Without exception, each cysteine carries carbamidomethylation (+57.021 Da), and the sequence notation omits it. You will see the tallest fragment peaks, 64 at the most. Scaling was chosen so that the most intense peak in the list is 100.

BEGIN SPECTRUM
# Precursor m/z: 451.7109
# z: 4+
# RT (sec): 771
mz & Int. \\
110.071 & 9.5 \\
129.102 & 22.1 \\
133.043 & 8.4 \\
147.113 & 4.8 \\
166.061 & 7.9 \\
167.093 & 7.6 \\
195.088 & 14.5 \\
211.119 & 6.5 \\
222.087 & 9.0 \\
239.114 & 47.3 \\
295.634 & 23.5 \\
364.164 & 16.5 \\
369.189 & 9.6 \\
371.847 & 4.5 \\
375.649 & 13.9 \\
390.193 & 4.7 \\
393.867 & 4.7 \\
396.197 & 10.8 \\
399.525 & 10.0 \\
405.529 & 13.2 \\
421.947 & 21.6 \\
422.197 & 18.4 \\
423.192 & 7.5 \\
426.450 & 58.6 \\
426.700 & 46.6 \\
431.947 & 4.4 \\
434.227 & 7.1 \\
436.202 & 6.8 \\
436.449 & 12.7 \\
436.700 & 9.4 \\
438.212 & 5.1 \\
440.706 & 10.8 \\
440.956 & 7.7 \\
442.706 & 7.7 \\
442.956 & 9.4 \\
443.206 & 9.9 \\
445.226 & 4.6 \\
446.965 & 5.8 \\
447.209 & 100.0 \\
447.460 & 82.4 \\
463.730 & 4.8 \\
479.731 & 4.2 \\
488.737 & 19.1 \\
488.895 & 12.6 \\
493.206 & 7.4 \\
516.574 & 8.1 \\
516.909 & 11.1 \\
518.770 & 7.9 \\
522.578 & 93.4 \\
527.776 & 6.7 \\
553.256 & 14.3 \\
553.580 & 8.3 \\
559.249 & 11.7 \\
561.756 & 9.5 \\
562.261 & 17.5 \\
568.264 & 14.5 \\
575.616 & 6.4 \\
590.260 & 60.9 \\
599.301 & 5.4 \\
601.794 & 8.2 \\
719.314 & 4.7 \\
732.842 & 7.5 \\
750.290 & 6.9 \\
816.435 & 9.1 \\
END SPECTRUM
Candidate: THTGERPFKCPECGK [99%]
PTMs: only the fixed ones; Calculated monoisotopic mass: 1802.8192 Da; Precursor error: -2.6 ppm; Bonds covered: 11 of 14; Residues the ladder does not order: G4-R6, C13-G14
Annotated peaks:
imm. H: 110.071
y1-18: 129.102
imm. C(cam): 133.043
y1: 147.113
a2: 211.119
b2: 239.114
y5^2+: 295.634
y3: 364.164
y6^2+: 375.649
b7^2+: 390.193
b10^3+: 405.529
y14^4+: 426.450
y14^4+ isotope: 426.700
int. FKC: 436.202
p-18^4+: 447.209
p-17^4+: 447.460
b8^2+: 463.730
y12^3+: 488.895
y4: 493.206
b9-18^2+: 518.770
y13^3+: 522.578
b9^2+: 527.776
y9^2+: 561.756
y14^3+: 568.264
y5: 590.260
y12^2+: 732.842
y6: 750.290

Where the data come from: Sample details: run type: standard. Frag. method: HCD. The peptides are synthetic standards.